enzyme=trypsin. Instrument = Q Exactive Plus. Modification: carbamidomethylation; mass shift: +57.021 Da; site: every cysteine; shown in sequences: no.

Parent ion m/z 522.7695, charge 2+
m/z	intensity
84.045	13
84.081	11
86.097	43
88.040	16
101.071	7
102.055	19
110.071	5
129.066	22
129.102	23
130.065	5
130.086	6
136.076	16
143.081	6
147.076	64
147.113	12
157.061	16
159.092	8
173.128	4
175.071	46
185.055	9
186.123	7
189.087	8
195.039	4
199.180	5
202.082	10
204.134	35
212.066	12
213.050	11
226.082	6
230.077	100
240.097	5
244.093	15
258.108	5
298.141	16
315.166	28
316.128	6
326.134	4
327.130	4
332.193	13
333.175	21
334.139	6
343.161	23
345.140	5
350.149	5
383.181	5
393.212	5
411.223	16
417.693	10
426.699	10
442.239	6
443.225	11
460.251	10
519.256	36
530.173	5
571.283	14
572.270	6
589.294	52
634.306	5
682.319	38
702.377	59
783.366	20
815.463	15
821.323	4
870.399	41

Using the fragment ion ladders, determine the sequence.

With a charge of 2+, the precursor at m/z 522.7695 amounts to 1043.524 Da as a neutral molecule.

The y-ion series, read from the C-terminus, with a start of 19.018 (water plus a proton):
y1 147.113: +128.095 = K
y2 204.134: +57.021 = G
y3 332.193: +128.059 = Q
y4 460.251: +128.058 = Q
y5 589.294: +129.043 = E
y6 702.377: +113.083 = L/I
y7 815.463: +113.086 = L/I
Interval from the last y ion to the full peptide (MH+): 229.07 = a gap consistent with D + N

From a start of one proton (1.007), the b ions read from the N-terminal end:
b2 230.077: +229.070 = a gap consistent with D + N
b3 343.161: +113.084 = L/I

Partial sequence: [229.070 Da]LLEQQGK. Read L as L or I.

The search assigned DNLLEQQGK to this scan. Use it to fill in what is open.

229.070 = DN (calculated 229.070)
Total: 1043.525 Da calculated, 1043.524 Da from the precursor.

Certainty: 99%
Labelled peaks: 147.11 is y1+, 204.13 is y2+, 332.19 is y3+, 460.25 is y4+, 589.29 is y5+, 702.38 is y6+, 815.46 is y7+, 230.08 is b2+, 343.16 is b3+, 129.10 is y1-H2O+, 130.09 is y1-NH3+, 186.12 is y2-H2O+, 442.24 is y4-H2O+, 443.23 is y4-NH3+, 571.28 is y5-H2O+, 572.27 is y5-NH3+, 212.07 is b2-H2O+, 213.05 is b2-NH3+, 326.13 is b3-NH3+, 88.04 is a1+, 202.08 is a2+, 315.17 is a3+, 240.10 is internal EQ-H2O, 258.11 is internal EQ, 84.05 is Imm-E-H2O, 84.08 is Imm-K-NH3, 86.10 is Imm-L/I, 101.07 is Imm-Q, 102.06 is Imm-E
Another precursor seems to contribute: SSSTYWEGK [z=2] - 175.07 is b2+, 333.18 is y3+, 519.26 is y4+, 682.32 is y5+, 783.37 is y6+, 870.40 is y7+